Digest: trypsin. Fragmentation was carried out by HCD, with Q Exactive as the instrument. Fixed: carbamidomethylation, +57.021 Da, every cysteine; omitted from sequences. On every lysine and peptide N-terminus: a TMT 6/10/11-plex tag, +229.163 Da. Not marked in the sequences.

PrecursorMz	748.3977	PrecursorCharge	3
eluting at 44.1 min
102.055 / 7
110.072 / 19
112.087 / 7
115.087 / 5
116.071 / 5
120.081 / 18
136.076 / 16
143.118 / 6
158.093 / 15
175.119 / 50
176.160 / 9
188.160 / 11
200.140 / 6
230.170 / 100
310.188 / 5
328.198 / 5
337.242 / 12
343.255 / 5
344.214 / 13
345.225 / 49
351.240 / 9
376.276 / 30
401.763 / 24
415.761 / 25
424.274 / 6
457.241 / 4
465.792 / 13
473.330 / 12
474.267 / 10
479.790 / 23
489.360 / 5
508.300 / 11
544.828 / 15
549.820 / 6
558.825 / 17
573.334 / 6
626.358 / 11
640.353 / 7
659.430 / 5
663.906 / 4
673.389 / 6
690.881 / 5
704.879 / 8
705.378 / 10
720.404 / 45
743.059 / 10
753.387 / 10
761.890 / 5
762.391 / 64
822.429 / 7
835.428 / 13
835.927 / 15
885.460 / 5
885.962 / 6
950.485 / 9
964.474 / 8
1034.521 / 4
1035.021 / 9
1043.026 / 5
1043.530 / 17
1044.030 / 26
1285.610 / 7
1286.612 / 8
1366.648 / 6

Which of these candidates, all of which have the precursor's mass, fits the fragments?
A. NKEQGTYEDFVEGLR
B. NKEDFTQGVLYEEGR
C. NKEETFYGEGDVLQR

The answer is NKEQGTYEDFVEGLR, option A.

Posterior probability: 99%
Explained peaks: imm. E = 102.06 | imm. R-NH3 = 112.09 | imm. F = 120.08 | imm. Y = 136.08 | y_1-NH3 = 158.09 | y_1 = 175.12 | intact tag = 230.17 | y_3-NH3 = 328.20 | b_1 = 344.21 | y_3 = 345.23 | b_2(2+) = 351.24 | b_3(2+) = 415.76 | y_4-NH3 = 457.24 | y_4 = 474.27 | b_4(2+) = 479.79 | b_5(2+) = 508.30 | b_6-H2O(2+) = 549.82 | b_6(2+) = 558.83 | y_5 = 573.33 | b_7(2+) = 640.35 | b_8(2+) = 704.88 | b_8(2+) 13C = 705.38 | y_6 = 720.40 | b_9-H2O(2+) = 753.39 | b_9(2+) = 762.39 | y_7 = 835.43 | b_10(2+) = 835.93 | b_11(2+) = 885.46 | b_11(2+) 13C = 885.96 | y_14(2+) = 950.49 | y_8 = 964.47 | y_11 = 1285.61 | y_11 13C = 1286.61